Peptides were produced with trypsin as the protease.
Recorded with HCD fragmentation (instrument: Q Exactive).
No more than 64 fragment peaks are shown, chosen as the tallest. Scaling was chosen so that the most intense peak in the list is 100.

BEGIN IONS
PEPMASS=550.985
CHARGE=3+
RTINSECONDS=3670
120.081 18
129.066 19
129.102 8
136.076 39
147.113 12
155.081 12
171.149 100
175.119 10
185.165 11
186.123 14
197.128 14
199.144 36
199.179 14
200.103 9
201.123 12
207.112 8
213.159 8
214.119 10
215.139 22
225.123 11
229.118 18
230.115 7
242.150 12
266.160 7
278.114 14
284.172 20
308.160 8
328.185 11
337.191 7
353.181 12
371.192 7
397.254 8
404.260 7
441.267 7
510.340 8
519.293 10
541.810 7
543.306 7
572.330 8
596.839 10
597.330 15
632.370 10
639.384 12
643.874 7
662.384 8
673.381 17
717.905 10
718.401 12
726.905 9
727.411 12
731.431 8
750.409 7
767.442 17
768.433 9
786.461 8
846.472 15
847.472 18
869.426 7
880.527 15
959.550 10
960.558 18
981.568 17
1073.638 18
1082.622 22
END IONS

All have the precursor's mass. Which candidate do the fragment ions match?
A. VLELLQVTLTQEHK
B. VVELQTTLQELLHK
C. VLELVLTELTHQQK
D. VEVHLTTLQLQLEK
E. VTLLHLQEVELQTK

VVELQTTLQELLHK (B).

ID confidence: 99%
Matched peaks: y1-H2O = 129.102 | y1 = 147.113 | a2 = 171.149 | int TL-H2O = 197.128 | b2 = 199.144 | int VE-CO = 201.123 | int TL = 215.139 | int VE = 229.118 | int QT = 230.115 | int LQ = 242.150 | y2-H2O = 266.160 | y2 = 284.172 | b3 = 328.185 | int ELQ-H2O = 353.181 | int ELQ = 371.192 | y3 = 397.254 | b4 = 441.267 | y4 = 510.340 | y9 2+ = 541.810 | y10-H2O 2+ = 596.839 | y10-NH3 2+ = 597.330 | y5 = 639.384 | y11 2+ = 662.384 | y12-H2O 2+ = 717.905 | y12-NH3 2+ = 718.401 | y12 2+ = 726.905 | y12 2+ isotope = 727.411 | y6-NH3 = 750.409 | y6 = 767.442 | y7 = 880.527 | y8 = 981.568 | y9 = 1082.622
Likely co-fragmented peptide: AGAYNVLLDVLDTKR (3+), giving b2 = 129.066 | y1 = 175.119 | b3 = 200.103 | y3 = 404.260 | y5 = 632.370 | y7 = 846.472 | y8 = 959.550